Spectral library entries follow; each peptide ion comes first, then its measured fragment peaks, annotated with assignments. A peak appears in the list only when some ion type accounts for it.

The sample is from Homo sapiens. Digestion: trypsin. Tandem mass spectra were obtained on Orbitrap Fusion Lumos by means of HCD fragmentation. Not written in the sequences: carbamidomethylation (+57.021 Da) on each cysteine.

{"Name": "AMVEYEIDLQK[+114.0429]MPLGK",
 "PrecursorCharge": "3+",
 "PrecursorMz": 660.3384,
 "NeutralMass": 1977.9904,
 "mz_array": [175.089, 201.123, 203.085, 204.135, 229.117, 231.117, 293.115, 414.272, 521.221, 545.310, 774.908, 787.441, 915.498, 1028.589, 1143.619, 1256.696],
 "intensity_array": [0.72, 0.27, 0.87, 0.41, 0.30, 0.18, 0.18, 1.00, 0.22, 0.59, 0.34, 0.44, 0.31, 0.39, 0.77, 0.40],
 "annotation": ["a2", "int(VE-CO)", "b2", "y2", "int(VE)", "int(MV)", "int(EY)", "y4", "int(VEYE)", "y5", "y12 2+", "y6", "y7", "y8", "y9", "y10"]}
How sure: near certain